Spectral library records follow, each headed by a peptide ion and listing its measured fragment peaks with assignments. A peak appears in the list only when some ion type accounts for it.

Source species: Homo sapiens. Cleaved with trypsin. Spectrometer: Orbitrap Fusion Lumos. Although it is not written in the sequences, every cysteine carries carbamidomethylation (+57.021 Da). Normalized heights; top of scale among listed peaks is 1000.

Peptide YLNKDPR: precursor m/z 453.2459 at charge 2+
[136.0757, 131] <Imm-Y>
[175.1188, 102] <y1>
[243.1449, 49] <internal-NK>
[244.1288, 17] <internal-KD>
[249.1594, 134] <a2>
[254.1609, 28] <y2-H2O>
[255.1449, 37] <y2-NH3>
[272.1714, 1000] <y2>
[277.1543, 52] <b2>
[358.1715, 99] <internal-NKD>
[391.1965, 32] <b3>
[471.2557, 36] <internal-LNKD>
[515.2936, 11] <y4>
[519.2923, 29] <b4>
[616.3087, 49] <b5-H2O>
[629.3367, 87] <y5>
[634.3190, 259] <b5>
[742.4212, 18] <y6>
Est. probability: 0.99

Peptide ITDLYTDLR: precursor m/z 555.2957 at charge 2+
[136.0755, 59] <Imm-Y>
[175.1187, 72] <y1>
[187.1438, 456] <a2>
[189.0865, 14] <internal-TD-CO>
[197.1281, 55] <b2-H2O>
[201.1230, 63] <internal-DL-CO>
[215.1386, 282] <b2>
[217.0815, 48] <internal-TD>
[229.1178, 23] <internal-DL>
[277.1536, 14] <internal-LY>
[288.2024, 431] <y2>
[302.1707, 14] <a3>
[312.1548, 145] <b3-H2O>
[330.1653, 287] <b3>
[403.2291, 37] <y3>
[415.2542, 52] <a4>
[443.2488, 31] <b4>
[487.2521, 14] <y4-NH3>
[504.2768, 208] <y4>
[546.2906, 16] <p-H2O++>
[667.3401, 527] <y5>
[780.4240, 313] <y6>
[877.4396, 25] <y7-H2O>
[878.4308, 28] <y7-NH3>
[895.4506, 1000] <y7>
[978.4884, 52] <y8-H2O>
[996.4981, 562] <y8>
Est. probability: 0.99

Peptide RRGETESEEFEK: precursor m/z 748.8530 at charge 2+
[129.1022, 119] <y1-H2O>
[147.1119, 53] <y1>
[258.1432, 42] <y2-H2O>
[276.1540, 51] <y2>
[423.2232, 79] <y3>
[473.2218, 76] <b8++>
[499.2706, 35] <b4>
[537.7431, 240] <b9++>
[552.2648, 62] <y4>
[611.2778, 96] <b10++>
[661.8000, 71] <y11-H2O++>
[666.7940, 34] <b11-H2O++>
[667.2871, 36] <b11-NH3++>
[675.7997, 514] <b11++>
[729.3622, 59] <b6>
[739.8466, 502] <p-H2O++>
[740.3416, 1000] <p-NH3++>
[768.3375, 68] <y6>
[945.4384, 61] <b8>
[998.4286, 43] <y8>
[1057.4510, 71] <b9-NH3>
[1074.4800, 59] <b9>
[1333.5667, 46] <b11-NH3>
Est. probability: 0.99

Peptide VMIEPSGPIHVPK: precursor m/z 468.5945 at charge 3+
[110.0713, 54] <Imm-H>
[129.1023, 117] <y1-H2O>
[130.0864, 47] <y1-NH3>
[147.1128, 121] <y1>
[157.0972, 64] <internal-PS-CO>
[185.0922, 84] <internal-PS>
[197.1285, 41] <internal-VP>
[203.1212, 1000] <a2>
[215.1389, 410] <internal-IE-CO>
[217.1368, 332] <internal-MI-CO>
[226.1550, 109] <y2-H2O>
[231.1160, 451] <b2>
[237.1346, 67] <internal-HV>
[243.1337, 259] <internal-IE>
[244.1654, 686] <y2>
[245.1316, 152] <internal-MI>
[343.2337, 107] <y3>
[344.2005, 50] <b3>
[345.7181, 40] <y6++>
[374.1738, 57] <internal-MIE>
[374.2290, 65] <y7++>
[417.7448, 93] <y8++>
[447.2707, 52] <internal-PIHV>
[452.2499, 48] <internal-PSGPI>
[457.2671, 53] <y9-H2O++>
[466.2714, 998] <y9++>
[480.2926, 86] <y4>
[521.7874, 379] <y10-H2O++>
[589.3088, 184] <internal-PSGPIH>
[690.4306, 75] <y6>
[747.4514, 169] <y7>
[834.4832, 258] <y8>
[931.5358, 578] <y9>
[1042.5691, 43] <y10-H2O>
[1060.5769, 73] <y10>
Est. probability: 0.99

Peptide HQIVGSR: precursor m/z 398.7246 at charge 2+
[110.0713, 1000] <Imm-H>
[112.0868, 27] <Imm-R-NH3>
[158.0923, 61] <y1-NH3>
[175.1187, 147] <y1>
[214.1546, 46] <internal-QI-CO>
[242.1496, 35] <internal-QI>
[245.1233, 32] <y2-NH3>
[248.1137, 56] <b2-H2O>
[249.0979, 212] <b2-NH3>
[266.1244, 288] <b2>
[302.1454, 97] <y3-NH3>
[319.1719, 135] <y3>
[321.1893, 51] <y6-H2O++>
[341.2195, 22] <internal-QIV>
[361.1977, 74] <b3-H2O>
[379.2086, 57] <b3>
[389.7186, 32] <p-H2O++>
[401.2133, 65] <y4-NH3>
[418.2402, 286] <y4>
[513.3130, 23] <y5-H2O>
[514.2987, 19] <y5-NH3>
[531.3243, 854] <y5>
[641.3715, 121] <y6-H2O>
[642.3572, 119] <y6-NH3>
[659.3829, 816] <y6>
Est. probability: 0.99